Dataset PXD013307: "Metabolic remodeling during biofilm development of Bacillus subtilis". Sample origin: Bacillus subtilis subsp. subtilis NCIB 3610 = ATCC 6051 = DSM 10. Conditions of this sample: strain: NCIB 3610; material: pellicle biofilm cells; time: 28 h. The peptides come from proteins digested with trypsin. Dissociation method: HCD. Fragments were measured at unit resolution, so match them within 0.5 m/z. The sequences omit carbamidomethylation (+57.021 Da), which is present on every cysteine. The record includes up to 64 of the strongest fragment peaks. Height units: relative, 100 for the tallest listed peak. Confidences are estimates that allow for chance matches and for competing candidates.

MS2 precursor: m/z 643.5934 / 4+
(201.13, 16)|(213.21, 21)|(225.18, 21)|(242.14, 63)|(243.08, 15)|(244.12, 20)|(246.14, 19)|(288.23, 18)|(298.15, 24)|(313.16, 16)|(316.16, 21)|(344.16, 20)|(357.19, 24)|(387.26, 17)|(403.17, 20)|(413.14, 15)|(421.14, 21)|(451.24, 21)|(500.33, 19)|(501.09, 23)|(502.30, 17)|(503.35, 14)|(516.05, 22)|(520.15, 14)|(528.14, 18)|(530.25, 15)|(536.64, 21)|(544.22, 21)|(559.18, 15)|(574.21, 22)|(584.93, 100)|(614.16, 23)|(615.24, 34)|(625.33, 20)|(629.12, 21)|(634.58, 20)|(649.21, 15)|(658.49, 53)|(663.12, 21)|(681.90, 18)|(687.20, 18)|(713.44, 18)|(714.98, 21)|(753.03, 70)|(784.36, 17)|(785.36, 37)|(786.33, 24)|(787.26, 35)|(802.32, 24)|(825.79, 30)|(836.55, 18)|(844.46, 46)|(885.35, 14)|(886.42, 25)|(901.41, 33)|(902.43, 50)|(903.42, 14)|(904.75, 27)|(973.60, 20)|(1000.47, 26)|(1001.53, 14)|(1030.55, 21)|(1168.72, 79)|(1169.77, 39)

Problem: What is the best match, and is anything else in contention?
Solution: PSMPDVHHVSLDLLKDEVAELVK
Est. probability: 99%
Also possible: none in contention

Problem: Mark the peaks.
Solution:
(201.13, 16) [unassigned]|(213.21, 21) [unassigned]|(225.18, 21) [unassigned]|(242.14, 63) [unassigned]|(243.08, 15) [unassigned]|(244.12, 20) [unassigned]|(246.14, 19) [y2]|(288.23, 18) [a3]|(298.15, 24) [b3-H2O]|(313.16, 16) [unassigned]|(316.16, 21) [b3]|(344.16, 20) [unassigned]|(357.19, 24) [unassigned]|(387.26, 17) [unassigned]|(403.17, 20) [unassigned]|(413.14, 15) [b4]|(421.14, 21) [unassigned]|(451.24, 21) [b8^2]|(500.33, 19) [unassigned]|(501.09, 23) [unassigned]|(502.30, 17) [unassigned]|(503.35, 14) [unassigned]|(516.05, 22) [y9^2]|(520.15, 14) [unassigned]|(528.14, 18) [b5]|(530.25, 15) [unassigned]|(536.64, 21) [unassigned]|(544.22, 21) [b10^2]|(559.18, 15) [y5]|(574.21, 22) [unassigned]|(584.93, 100) [unassigned]|(614.16, 23) [unassigned]|(615.24, 34) [unassigned]|(625.33, 20) [unassigned]|(629.12, 21) [y11^2]|(634.58, 20) [unassigned]|(649.21, 15) [y17^3 or b12-H2O^2]|(658.49, 53) [y6 or b12^2]|(663.12, 21) [unassigned]|(681.90, 18) [unassigned]|(687.20, 18) [unassigned]|(713.44, 18) [unassigned]|(714.98, 21) [b13^2]|(753.03, 70) [y20^3]|(784.36, 17) [unassigned]|(785.36, 37) [unassigned]|(786.33, 24) [unassigned]|(787.26, 35) [y7]|(802.32, 24) [unassigned]|(825.79, 30) [y22^3]|(836.55, 18) [unassigned]|(844.46, 46) [unassigned]|(885.35, 14) [unassigned]|(886.42, 25) [unassigned]|(901.41, 33) [b8]|(902.43, 50) [y8]|(903.42, 14) [y8+i]|(904.75, 27) [y16^2]|(973.60, 20) [unassigned]|(1000.47, 26) [b9]|(1001.53, 14) [b9+i]|(1030.55, 21) [y9]|(1168.72, 79) [unassigned]|(1169.77, 39) [unassigned]

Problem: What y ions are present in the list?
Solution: y2, y5, y7, y8, y9, y11, y16, y20 and y22.